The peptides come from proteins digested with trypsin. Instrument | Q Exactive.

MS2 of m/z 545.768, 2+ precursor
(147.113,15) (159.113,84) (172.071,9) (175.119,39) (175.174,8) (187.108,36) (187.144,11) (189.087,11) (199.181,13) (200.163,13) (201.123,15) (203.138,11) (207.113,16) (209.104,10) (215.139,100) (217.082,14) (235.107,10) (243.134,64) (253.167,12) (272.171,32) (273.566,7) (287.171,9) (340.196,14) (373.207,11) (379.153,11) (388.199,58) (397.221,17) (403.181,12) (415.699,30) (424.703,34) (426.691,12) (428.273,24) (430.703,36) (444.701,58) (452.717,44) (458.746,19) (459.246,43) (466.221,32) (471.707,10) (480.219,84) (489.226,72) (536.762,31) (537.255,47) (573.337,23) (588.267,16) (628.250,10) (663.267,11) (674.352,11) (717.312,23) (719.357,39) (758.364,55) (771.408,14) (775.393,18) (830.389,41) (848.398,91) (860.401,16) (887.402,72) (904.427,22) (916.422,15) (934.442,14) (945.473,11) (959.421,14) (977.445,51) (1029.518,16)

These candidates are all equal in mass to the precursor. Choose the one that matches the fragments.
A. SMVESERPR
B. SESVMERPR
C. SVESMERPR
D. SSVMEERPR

Answer C: SVESMERPR.

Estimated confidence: almost certain
Ions assigned:
mz,ion
159.113,a2
175.119,y1
187.108,b2
272.171,y2
388.199,y6(2+)
403.181,b4
428.273,y3
452.717,y7(2+)
536.762,p-18(2+)
537.255,p-17(2+)
663.267,b6
758.364,y6-17
775.393,y6
887.402,y7-17
904.427,y7
916.422,b8